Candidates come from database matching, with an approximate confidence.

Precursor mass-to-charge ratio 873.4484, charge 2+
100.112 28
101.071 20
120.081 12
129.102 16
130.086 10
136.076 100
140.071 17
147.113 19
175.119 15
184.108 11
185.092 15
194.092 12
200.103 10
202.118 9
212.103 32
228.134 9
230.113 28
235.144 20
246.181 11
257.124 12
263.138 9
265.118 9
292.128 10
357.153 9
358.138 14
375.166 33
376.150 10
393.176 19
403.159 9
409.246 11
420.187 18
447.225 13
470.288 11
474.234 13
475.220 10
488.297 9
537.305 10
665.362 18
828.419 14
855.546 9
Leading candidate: QTYVLNAQYGAQYVK (0.99)
Modified residues: none; Formula: C80H120N20O24; Precursor error: +2.2 ppm; Matched intensity: 72%; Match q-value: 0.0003; Source protein: Apolipophorins (apolpp, Q9V496); Position in protein: 1788-1802; Protein's organism: Drosophila melanogaster
Peak labels:
* 101.071 = a1
* 129.102 = y1-H2O
* 130.086 = y1-NH3
* 136.076 = immonium Y
* 147.113 = y1
* 200.103 = internal AQ
* 202.118 = a2
* 212.103 = b2-H2O
* 228.134 = internal LN
* 230.113 = b2
* 235.144 = internal YV-CO
* 246.181 = y2
* 257.124 = internal GAQ
* 263.138 = internal YV
* 265.118 = internal TY
* 292.128 = internal QY
* 375.166 = b3-H2O
* 376.150 = b3-NH3
* 393.176 = b3
* 409.246 = y3
* 420.187 = internal AQYG
* 474.234 = b4-H2O
* 475.220 = b4-NH3
* 537.305 = y4
* 665.362 = y6
* 828.419 = y7

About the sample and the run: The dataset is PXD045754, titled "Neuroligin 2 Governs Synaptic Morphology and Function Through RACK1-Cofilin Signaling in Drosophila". Sample from Drosophila melanogaster. Experimental condition: extract: affinity pull-down. The digestion used trypsin. Run on Q Exactive, fragmented with HCD.